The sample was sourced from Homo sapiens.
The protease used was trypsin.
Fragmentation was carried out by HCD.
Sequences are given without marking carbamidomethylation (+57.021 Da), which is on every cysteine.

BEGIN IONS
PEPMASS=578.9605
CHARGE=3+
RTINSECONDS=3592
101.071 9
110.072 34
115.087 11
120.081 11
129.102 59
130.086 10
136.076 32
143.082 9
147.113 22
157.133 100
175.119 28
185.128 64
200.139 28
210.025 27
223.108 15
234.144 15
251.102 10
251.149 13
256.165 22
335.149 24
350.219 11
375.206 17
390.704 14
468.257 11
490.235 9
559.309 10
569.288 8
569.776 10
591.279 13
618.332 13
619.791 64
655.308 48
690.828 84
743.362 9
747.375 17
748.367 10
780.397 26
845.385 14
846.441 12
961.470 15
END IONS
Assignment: [Acetyl]-KALAAGGYDVEKNNSR 0.90
Modified residues: acetylation on the N-terminus
Molecular formula: C73H119N23O26
Monoisotopic mass: 1733.8697 Da
Precursor error: -5.8 ppm
Taxon: Homo sapiens
Precursor neutral mass: 1733.860 Da
Residues whose order the peaks leave open: K1-L3, G7-Y8, N13-S15
Marked peaks: 690.83 -> y13^2+; 619.79 -> y11^2+; 655.31 -> y12^2+; 136.08 -> immonium Y; 175.12 -> y1; 256.17 -> ALA internal; 747.38 -> y6; 961.47 -> y8; 591.28 -> y10^2+; 618.33 -> y5; 846.44 -> y7; 490.24 -> y4